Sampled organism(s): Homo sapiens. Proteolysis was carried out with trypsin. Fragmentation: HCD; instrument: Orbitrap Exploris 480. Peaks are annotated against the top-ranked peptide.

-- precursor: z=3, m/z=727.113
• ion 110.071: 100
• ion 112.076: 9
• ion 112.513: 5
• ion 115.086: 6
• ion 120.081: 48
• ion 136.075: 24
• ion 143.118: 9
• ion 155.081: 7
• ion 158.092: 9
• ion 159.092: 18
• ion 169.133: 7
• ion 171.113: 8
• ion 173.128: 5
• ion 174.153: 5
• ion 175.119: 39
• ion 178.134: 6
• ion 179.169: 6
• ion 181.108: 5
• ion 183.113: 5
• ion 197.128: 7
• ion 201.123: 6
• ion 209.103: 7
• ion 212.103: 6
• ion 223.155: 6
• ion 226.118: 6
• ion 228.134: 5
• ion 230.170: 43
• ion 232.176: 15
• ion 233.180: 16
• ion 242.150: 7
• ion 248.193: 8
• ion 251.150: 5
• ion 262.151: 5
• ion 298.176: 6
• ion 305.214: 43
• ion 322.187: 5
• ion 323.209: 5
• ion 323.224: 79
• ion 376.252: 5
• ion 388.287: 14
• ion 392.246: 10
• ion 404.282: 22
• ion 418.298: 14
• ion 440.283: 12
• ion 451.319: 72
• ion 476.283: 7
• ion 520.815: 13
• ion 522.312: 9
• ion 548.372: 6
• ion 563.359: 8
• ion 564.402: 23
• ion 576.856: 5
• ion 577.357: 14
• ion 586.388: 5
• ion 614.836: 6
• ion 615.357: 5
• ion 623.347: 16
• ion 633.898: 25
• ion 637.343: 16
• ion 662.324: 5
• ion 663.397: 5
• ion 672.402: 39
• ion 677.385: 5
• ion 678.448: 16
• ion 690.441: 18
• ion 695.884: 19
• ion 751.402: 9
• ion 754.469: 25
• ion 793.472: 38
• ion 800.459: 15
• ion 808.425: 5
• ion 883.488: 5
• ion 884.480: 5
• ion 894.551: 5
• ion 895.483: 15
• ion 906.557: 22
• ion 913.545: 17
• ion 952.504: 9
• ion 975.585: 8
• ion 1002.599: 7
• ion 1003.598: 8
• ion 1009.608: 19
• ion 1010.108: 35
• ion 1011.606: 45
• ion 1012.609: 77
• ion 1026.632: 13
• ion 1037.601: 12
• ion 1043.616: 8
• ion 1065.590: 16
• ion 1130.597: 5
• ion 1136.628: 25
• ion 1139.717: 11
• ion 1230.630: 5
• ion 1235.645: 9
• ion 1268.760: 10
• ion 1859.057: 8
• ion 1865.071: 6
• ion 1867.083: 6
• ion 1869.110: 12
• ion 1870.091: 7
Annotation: 175.119 is y1 +R, 262.151 is y2 +S, 476.283 is y4 +TI, 672.402 is y6 +PV, 800.459 is y7 +Q, 913.545 is y8 +L, 1026.632 is y9 +L, 1139.717 is y10 +L, 1268.760 is y11 +E, 894.551 is y13^2+ +SK[TMTpro], 392.246 is b1 +[TMTpro]-S, 520.815 is b4^2+ +SK[TMTpro]E, 577.357 is b5^2+ +L, 633.898 is b6^2+ +L, 690.441 is b7^2+ +L, 754.469 is b8^2+ +Q, 158.092 is y1-17, 1009.608 is y9-17, 305.214 is whole tag
Best candidate: [TMTpro]-SSK[TMTpro]ELLLQPVTISR [99%]
Mods: a TMTpro tag on the N-terminus and a TMTpro tag on K3; Molecular formula: C85[13C]14H173N21[15N]4O28; Matched intensity: 22%; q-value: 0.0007; Protein: Actin-related protein 2/3 complex subunit 4 (ARPC4, P59998); Protein positions: 42-55; Precursor neutral mass: 2178.317 Da; Order not shown by the fragments: S2-K3, P9-V10, T11-I12